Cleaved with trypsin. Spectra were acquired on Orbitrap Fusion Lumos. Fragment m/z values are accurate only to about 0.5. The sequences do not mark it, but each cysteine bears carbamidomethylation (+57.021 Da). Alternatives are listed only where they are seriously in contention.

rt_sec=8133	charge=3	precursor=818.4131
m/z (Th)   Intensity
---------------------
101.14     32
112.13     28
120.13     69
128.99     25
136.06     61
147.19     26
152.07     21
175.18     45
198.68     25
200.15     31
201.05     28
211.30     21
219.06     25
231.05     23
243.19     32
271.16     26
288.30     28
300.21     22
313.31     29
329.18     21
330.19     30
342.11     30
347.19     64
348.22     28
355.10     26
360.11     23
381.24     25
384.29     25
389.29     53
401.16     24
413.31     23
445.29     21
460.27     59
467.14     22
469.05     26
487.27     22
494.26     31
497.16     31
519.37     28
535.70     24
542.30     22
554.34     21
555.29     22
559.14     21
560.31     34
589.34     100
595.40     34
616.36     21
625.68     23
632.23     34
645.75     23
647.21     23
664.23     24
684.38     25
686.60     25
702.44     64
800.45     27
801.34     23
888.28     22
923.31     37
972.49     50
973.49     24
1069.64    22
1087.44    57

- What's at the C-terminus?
  Arginine, i.e. R.

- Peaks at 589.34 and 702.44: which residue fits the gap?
  They sit 113.10 apart, and that matches leucine or isoleucine (L/I) (residue mass 113.08).

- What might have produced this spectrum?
  FAQFTSLQSDLENGVNLEATIR
ID confidence: 0.98

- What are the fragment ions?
  175.18 [y1], 288.30 [y2], 389.29 [y3], 460.27 [y4], 589.34 [y5], 702.44 [y6], 972.49 [y9], 219.06 [b2], 347.19 [b3], 494.26 [b4], 595.40 [b5], 271.16 [y2-17], 329.18 [b3-18], 330.19 [b3-17], 684.38 [b12^2 or y6-18], 120.13 [imm. F], 973.49 [y9 iso1]

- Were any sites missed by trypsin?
  Missed cleavages: none.

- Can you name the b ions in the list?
  b2, b3, b4 and b5.

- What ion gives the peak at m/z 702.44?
  At m/z 702.44: y6, corresponding to the last 6 residues (LEATIR), charge 1+.